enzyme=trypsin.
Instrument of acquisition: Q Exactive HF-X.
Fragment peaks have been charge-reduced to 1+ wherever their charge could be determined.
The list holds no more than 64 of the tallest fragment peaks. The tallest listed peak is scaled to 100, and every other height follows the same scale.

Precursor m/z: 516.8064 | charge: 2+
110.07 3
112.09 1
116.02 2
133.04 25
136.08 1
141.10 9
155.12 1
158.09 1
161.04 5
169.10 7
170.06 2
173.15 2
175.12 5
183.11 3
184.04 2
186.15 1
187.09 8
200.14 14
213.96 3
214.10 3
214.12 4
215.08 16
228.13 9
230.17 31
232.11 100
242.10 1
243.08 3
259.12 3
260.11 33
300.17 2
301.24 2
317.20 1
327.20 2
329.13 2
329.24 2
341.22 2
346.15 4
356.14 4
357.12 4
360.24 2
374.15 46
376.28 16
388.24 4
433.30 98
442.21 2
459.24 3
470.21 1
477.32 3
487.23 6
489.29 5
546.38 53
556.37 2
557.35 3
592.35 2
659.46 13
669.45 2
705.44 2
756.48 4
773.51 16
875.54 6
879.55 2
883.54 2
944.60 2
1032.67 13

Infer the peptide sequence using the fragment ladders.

With a charge of 2+, the precursor at m/z 516.8064 amounts to 1031.598 Da as a neutral molecule.

y series from the C-terminal end, starting value H2O + H+ (19.018):
y1 376.28: +357.26 = K(+229.16)
y2 433.30: +57.02 = G
y3 546.38: +113.08 = L/I
y4 659.46: +113.08 = L/I
y5 773.51: +114.05 = N
Gap between the last y ion and the whole peptide (MH+): 259.10 = a gap that fits C(+57.02) + V, or M + Q (order open)

b series (read from the N-terminus; start 1.007, a proton):
b2 260.11: +259.10 = a gap that fits C(+57.02) + V, or M + Q (order open)
b3 374.15: +114.04 = N
b4 487.23: +113.08 = L/I
Remaining mass between the last b ion and MH+ - H2O: 527.36 = a gap that this step does not resolve

Putting the steps together: [259.10 Da]NLLGK[TMT6plex]. This is not a full sequence. L is written for L/I.

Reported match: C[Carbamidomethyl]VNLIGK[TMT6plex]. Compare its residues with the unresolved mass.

259.10 Da is C[Carbamidomethyl]V, whose residues add up to 259.099.
The peptide's calculated mass is 1031.600 Da.

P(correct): 99%
Interpreted peaks: a2 232.11, y2 433.30, y3 546.38, b3 374.15, b2 260.11, tag ion 230.17, a1 133.04, y5 773.51, y1 376.28, int NL-CO 200.14, y4 659.46, int NL 228.13, b4 487.23, b3-NH3 357.12, y5-NH3 756.48, int VN 214.12, b3-H2O 356.14, a3 346.15, a4 459.24, int NLI 341.22, int VNL 327.20, b4-NH3 470.21, b2-H2O 242.10